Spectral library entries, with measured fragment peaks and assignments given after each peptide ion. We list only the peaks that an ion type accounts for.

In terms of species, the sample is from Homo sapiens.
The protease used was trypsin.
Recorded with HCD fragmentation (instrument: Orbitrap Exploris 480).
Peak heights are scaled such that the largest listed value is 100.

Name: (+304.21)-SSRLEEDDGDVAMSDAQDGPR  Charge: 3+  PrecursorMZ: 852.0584
<pre>
112.087, 4 <Imm-R-NH3>
175.119, 14 <y1+>
255.145, 8 <y2-NH3+>
272.172, 4 <y2+>
305.215, 4 <cleaved tag>
312.167, 9 <y3-NH3+>
329.193, 100 <y3+>
427.194, 4 <y4-NH3+>
503.778, 3 <b6++>
561.292, 6 <b7++>
618.353, 5 <b3-NH3+>
618.804, 14 <b8++>
643.316, 33 <y6+>
704.829, 32 <b10++>
731.436, 5 <b4-NH3+>
754.362, 6 <b11++>
789.881, 9 <b12++>
845.373, 9 <y8+>
956.430, 4 <b15++>
976.413, 8 <y9+>
1047.453, 12 <y10+>
1146.520, 13 <y11+>
1236.606, 3 <b8+>
1318.569, 14 <y13+>
1408.652, 6 <b10+>
1433.596, 8 <y14+>
</pre>
Match confidence: very high, 99%